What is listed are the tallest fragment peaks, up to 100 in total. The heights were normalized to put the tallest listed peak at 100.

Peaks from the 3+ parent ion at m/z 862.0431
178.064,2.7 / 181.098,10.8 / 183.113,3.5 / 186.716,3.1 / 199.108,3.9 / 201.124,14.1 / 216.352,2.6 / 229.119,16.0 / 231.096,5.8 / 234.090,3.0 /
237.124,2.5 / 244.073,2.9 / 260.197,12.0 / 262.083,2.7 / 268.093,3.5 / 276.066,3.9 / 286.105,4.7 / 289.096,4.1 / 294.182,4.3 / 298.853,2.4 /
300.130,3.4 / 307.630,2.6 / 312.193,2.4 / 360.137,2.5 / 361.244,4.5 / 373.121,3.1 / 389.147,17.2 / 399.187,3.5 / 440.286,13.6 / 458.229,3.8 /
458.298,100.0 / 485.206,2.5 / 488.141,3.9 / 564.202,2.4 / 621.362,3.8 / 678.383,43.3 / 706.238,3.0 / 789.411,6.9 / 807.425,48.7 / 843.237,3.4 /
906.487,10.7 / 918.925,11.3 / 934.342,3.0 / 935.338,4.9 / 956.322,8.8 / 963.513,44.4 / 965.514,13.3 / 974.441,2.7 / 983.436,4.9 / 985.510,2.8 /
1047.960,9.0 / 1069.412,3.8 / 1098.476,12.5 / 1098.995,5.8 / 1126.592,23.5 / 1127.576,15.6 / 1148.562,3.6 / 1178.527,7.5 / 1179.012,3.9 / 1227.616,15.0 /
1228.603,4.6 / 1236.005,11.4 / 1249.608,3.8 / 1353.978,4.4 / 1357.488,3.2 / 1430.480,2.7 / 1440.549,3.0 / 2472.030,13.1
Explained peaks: y2 = 260.197; y3 = 361.244; y4 = 458.298; y5 = 621.362; y6 = 678.383; y7 = 807.425; y8 = 906.487; y9 = 963.513; y10 = 1126.592; y11 = 1227.616; y16^2 = 918.925; y17^2 = 983.436; y18^2 = 1047.960; y19^2 = 1098.476; y20^2 = 1178.527; y21^2 = 1236.005; b2 = 229.119; b3 = 389.147; b8 = 956.322; b9 = 1069.412; b11 = 1357.488; y4-18 = 440.286; y7-18 = 789.411; y17-18^2 = 974.441; b12-18 = 1440.549; a2 = 201.124; internal-PT-18 = 181.098; internal-PT = 199.108; internal-TE = 231.096; internal-C(cam)T-28 = 234.090; internal-C(cam)T-18 = 244.073; internal-C(cam)T = 262.083; internal-DC(cam) = 276.066; internal-C(cam)Q = 289.096; internal-PTL-18 = 294.182; internal-PTL = 312.193; internal-TEE = 360.137
Candidates, best first:
1. IDC(cam)TEEADLC(cam)QTYGVEGYPTLK with a sodium ion in place of a proton (+21.982 Da) (unlocalised) | probable, 90%
Neutral mass: 2583.107 Da

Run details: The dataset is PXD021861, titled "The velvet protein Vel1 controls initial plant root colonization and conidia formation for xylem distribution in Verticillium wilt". The biological material was derived from Verticillium dahliae JR2. Sample conditions: strain: JR2; material: mycelium; medium: potato dextrose medium; time: 72 h growth; extract: GFP-Trap affinity pull-down. The peptides result from digestion with trypsin. Instrument for these spectra: Q Exactive HF. Fragment m/z values are singly charged equivalents where a charge could be assigned, and as recorded otherwise.